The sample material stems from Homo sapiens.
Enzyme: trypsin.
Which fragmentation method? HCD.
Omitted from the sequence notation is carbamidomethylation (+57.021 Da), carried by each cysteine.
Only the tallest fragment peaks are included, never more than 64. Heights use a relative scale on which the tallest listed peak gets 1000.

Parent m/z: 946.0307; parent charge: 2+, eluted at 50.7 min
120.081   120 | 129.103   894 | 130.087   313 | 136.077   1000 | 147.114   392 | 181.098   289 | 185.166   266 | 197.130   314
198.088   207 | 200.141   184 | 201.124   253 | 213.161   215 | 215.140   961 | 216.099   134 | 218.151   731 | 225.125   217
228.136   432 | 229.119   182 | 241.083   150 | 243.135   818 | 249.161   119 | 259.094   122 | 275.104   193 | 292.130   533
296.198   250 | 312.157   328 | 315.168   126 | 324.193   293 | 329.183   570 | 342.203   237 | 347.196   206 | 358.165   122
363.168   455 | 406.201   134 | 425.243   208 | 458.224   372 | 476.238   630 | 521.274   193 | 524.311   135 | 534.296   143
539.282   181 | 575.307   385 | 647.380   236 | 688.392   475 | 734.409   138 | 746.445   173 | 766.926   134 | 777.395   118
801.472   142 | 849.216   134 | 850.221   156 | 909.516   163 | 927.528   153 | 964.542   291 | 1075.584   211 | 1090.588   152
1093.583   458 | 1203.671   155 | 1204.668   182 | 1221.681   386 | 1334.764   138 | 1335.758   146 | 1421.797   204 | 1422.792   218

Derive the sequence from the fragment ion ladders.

Precursor at m/z 946.0307 and 2+, hence neutral mass 1890.047 Da.

The y series is read from the C-terminus and starts from water plus a proton (19.018):
y1 147.114: +128.096 = K
y2 218.151: +71.037 = A
y3 347.196: +129.045 = E
y4 476.238: +129.042 = E
y5 575.307: +99.069 = V
y6 688.392: +113.085 = L/I
y7 801.472: +113.080 = L/I
y8 964.542: +163.070 = Y
y9 1093.583: +129.041 = E
y10 1221.681: +128.098 = K
y11 1334.764: +113.083 = L/I
y12 1421.797: +87.033 = S
Between the last y ion and the whole peptide (MH+): 469.26 = a gap of unknown composition

b series | from N-terminus | start H+ (1.007):
b2 243.135: +242.128 = a mass that would fit E + L/I, or K + N
b3 342.203: +99.068 = V
b ion 927.528: +585.325 = a gap of unknown composition
b ion 1090.588: +163.060 = Y
b ion 1203.671: +113.083 = L/I

Joining the ladders at b 342.203 and y 1421.797: 128.06 = Q

Sequence with mass gaps: {242.128}VQSLKEYLLVEEAK. Mass does not tell L from I, so L stands for either.

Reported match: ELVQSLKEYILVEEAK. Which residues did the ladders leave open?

242.128 = EL (calculated 242.127)
Its calculated mass is 1890.035 Da, and the precursor gives 1890.047.

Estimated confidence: very high, 99%
Matched peaks:
- 147.114: y1 +K
- 218.151: y2 +A
- 347.196: y3 +E
- 476.238: y4 +E
- 575.307: y5 +V
- 688.392: y6 +L
- 801.472: y7 +I
- 964.542: y8 +Y
- 1093.583: y9 +E
- 1221.681: y10 +K
- 1334.764: y11 +L
- 1421.797: y12 +S
- 243.135: b2 +EL
- 342.203: b3 +V
- 927.528: b8
- 1090.588: b9 +Y
- 1203.671: b10 +I
- 129.103: y1-H2O
- 130.087: y1-NH3
- 200.141: y2-H2O
- 201.124: y2-NH3
- 329.183: y3-H2O
- 458.224: y4-H2O
- 766.926: y13-NH3++
- 225.125: b2-H2O
- 324.193: b3-H2O
- 539.282: b5-H2O
- 909.516: b8-H2O
- 215.140: a2
- 185.166: internal LV-CO
- 198.088: internal QS-H2O
- 213.161: internal LV
- 216.099: internal QS
- 228.136: internal VQ
- 229.119: internal VE
- 241.083: internal EE-H2O
- 259.094: internal EE
- 315.168: internal VQS
- 358.165: internal VEE
- 406.201: internal EYI
- 534.296: internal LKEY
- 136.077: immonium Y
- 1204.668: b10 M+1
- 1335.758: y11 M+1
- 1422.792: y12 M+1